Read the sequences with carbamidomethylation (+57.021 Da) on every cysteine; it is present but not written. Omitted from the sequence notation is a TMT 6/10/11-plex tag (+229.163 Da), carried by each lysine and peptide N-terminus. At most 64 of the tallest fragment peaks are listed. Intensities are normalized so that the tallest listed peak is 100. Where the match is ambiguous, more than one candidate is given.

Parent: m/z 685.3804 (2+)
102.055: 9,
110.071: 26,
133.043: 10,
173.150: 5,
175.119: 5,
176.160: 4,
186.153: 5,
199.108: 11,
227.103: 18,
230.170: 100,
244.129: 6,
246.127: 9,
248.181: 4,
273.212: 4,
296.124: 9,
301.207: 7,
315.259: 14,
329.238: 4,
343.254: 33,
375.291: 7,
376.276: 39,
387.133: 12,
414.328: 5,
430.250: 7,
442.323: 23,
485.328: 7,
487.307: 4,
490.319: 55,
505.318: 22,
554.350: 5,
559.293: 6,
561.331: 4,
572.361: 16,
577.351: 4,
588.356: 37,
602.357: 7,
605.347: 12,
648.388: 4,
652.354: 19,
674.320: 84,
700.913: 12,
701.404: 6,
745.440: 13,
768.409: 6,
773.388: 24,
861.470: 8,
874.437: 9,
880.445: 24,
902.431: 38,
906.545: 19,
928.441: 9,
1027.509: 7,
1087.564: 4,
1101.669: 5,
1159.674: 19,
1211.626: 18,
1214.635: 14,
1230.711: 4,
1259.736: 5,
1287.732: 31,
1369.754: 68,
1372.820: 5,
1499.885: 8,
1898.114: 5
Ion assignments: imm C(cam) at 133.04 | cleaved tag at 230.17 | a1 at 315.26 | b1 at 343.25 | y1 at 376.28 | a2 at 414.33 | b2 at 442.32 | y2 at 490.32 | b3 at 602.36 | y3 at 605.35 | y4 at 768.41 | b5 at 880.45 | y5 at 928.44 | y6 at 1027.51 | parent at 1369.75
Sequence: LVCYN[Deamidated]NK
Confidence: secure, 99%
Molecular formula: C55[13C]8H102N12[15N]2O17S | Theoretical neutral mass: 1368.7477 Da | Precursor mass error: -1.1 ppm | Bonds covered: 6 of 6 | Protein's organism: Homo sapiens | Order not fixed by the main ion series: none

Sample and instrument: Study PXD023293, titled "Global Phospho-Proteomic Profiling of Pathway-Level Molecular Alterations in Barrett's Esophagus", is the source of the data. The sample comes from Homo sapiens. Experimental condition: material: esophageal biopsy; multiplexed: Barrett's esophagus, paired adjacent normal and non-Barrett's control biopsies. Proteins were digested with trypsin. For these measurements the instrument was Q Exactive HF-X. The software merged each recognised isotope cluster into one peak at charge 1.